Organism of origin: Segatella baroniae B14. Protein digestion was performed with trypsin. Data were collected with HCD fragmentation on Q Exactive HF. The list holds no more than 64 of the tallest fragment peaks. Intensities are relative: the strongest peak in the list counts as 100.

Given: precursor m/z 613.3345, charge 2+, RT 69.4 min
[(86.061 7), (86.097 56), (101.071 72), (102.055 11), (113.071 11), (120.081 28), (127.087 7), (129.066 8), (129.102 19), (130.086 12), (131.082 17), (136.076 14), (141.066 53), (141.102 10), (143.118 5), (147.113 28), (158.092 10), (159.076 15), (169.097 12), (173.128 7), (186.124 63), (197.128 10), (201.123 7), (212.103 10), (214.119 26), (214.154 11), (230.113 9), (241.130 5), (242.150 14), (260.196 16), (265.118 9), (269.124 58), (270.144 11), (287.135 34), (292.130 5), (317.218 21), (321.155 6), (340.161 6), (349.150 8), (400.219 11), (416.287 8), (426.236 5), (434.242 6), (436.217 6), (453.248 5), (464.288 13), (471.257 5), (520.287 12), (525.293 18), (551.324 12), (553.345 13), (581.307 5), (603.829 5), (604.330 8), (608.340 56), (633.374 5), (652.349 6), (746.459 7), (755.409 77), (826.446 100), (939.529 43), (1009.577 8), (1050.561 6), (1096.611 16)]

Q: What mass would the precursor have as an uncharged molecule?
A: First m/z − 1.00728, then × 2: 1224.654 Da.

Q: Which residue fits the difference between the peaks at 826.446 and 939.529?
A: The gap is 113.083, which matches leucine or isoleucine (L/I), residue mass 113.084.

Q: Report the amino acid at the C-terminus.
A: K, lysine.

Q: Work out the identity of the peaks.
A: [(147.113, "y1"), (260.196, "y2"), (317.218, "y3"), (464.288, "y4"), (551.324, "y5"), (608.340, "y6"), (755.409, "y7"), (826.446, "y8"), (939.529, "y9"), (159.076, "b2"), (287.135, "b3"), (400.219, "b4"), (471.257, "b5"), (129.102, "y1-H2O"), (130.086, "y1-NH3"), (1050.561, "y10-NH3"), (525.293, "y10-H2O(2+)"), (141.066, "b2-H2O"), (269.124, "b3-H2O"), (453.248, "b5-H2O"), (131.082, "a2"), (604.330, "precursor-H2O(2+)"), (212.103, "int(TQ-H2O)"), (214.154, "int(QL-CO)"), (230.113, "int(TQ)"), (242.150, "int(QL)"), (292.130, "int(FGS)"), (349.150, "int(GSFG)"), (86.097, "imm. L/I"), (101.071, "imm. Q"), (120.081, "imm. F")]

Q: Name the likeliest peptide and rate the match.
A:
1) GTQLAFGSFGIK (prob. 99%)

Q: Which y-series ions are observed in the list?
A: y1, y2, y3, y4, y5, y6, y7, y8 and y9.